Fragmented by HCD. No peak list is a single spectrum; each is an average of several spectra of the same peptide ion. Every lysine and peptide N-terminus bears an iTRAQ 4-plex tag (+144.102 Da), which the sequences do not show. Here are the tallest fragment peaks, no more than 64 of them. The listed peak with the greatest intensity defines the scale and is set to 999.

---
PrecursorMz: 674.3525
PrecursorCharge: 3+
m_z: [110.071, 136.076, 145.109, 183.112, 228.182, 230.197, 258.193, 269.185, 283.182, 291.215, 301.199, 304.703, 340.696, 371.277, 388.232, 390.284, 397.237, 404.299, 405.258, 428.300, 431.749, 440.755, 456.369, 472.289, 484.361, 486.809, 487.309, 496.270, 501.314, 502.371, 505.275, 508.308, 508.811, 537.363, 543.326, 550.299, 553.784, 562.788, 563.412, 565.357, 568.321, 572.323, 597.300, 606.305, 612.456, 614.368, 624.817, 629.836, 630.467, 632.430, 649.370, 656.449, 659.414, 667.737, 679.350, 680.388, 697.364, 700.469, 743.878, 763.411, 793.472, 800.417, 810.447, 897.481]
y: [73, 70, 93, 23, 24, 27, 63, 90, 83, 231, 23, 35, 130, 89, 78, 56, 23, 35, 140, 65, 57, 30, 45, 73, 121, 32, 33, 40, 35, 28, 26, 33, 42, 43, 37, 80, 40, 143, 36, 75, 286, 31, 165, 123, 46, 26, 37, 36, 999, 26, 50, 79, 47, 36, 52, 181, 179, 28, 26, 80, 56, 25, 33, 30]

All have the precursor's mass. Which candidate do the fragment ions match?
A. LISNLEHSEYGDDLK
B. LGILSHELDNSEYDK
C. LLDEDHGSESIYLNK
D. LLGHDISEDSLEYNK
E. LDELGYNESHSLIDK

Candidate D, LLGHDISEDSLEYNK. How many b and y ions match? 4 for A, 3 for B, 4 for C, 19 for D and 3 for E.

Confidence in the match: 0.99
Peak labels: 110.071 is imm. H | 136.076 is imm. Y | 145.109 is whole tag | 230.197 is a1 | 258.193 is b1 | 283.182 is b4++ | 291.215 is y1 | 340.696 is b5++ | 371.277 is b2 | 388.232 is y2-NH3 | 397.237 is b6++ | 405.258 is y2 | 428.300 is b3 | 431.749 is b7-H2O++ | 440.755 is b7++ | 496.270 is b8-H2O++ | 505.275 is b8++ | 537.363 is a4 | 553.784 is b9-H2O++ | 562.788 is b9++ | 565.357 is b4 | 568.321 is y3 | 597.300 is b10-H2O++ | 606.305 is b10++ | 679.350 is y4-H2O | 680.388 is b5 | 697.364 is y4 | 793.472 is b6 | 810.447 is y5 | 897.481 is y6